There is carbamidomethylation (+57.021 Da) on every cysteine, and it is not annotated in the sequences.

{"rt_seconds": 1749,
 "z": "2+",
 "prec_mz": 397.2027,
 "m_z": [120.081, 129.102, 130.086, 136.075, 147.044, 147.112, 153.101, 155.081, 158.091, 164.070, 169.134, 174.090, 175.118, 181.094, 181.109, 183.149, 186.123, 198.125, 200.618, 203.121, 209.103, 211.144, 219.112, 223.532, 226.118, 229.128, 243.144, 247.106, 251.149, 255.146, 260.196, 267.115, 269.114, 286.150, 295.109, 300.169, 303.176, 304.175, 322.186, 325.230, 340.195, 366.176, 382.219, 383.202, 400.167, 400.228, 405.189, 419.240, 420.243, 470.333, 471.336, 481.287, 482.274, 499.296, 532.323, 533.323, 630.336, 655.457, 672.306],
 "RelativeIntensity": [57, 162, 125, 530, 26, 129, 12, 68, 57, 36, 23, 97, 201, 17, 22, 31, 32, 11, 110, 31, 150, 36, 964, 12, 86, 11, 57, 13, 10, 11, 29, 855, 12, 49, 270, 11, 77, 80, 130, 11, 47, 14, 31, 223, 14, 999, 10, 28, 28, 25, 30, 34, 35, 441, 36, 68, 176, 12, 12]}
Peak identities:
175.118,y1
303.176,y3
400.228,y4
200.618,y4++
499.296,y5
630.336,y6
295.109,b2
158.091,y1-NH3
229.128,y2-NH3
286.150,y3-NH3
382.219,y4-H2O
383.202,y4-NH3
482.274,y5-NH3
267.115,a2
155.081,int. PG
226.118,int. PGA
136.075,Y immonium
Call: YMVPGAR [confident, 99%]
Chemical formula: C35H56N10O9S
Mass error: -5.5 ppm
Source protein: E3 ubiquitin-protein ligase HECTD1 (Hectd1, Q69ZR2)
Another precursor seems to contribute: HAIPIIK (2+, m/z 396.26): y1 147.112, b2 209.103, y2 260.196, b3 322.186, b4 419.240, y4 470.333, b5 532.323

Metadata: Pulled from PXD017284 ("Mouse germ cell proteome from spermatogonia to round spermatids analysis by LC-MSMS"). The sample under study is from Mus musculus. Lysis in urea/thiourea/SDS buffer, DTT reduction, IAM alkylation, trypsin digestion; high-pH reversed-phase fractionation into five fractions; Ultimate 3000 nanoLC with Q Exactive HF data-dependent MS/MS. Experimental condition: material: male germ cells; fraction: fraction 4. The enzyme used for digestion was trypsin. Instrument: Q Exactive HF, HCD.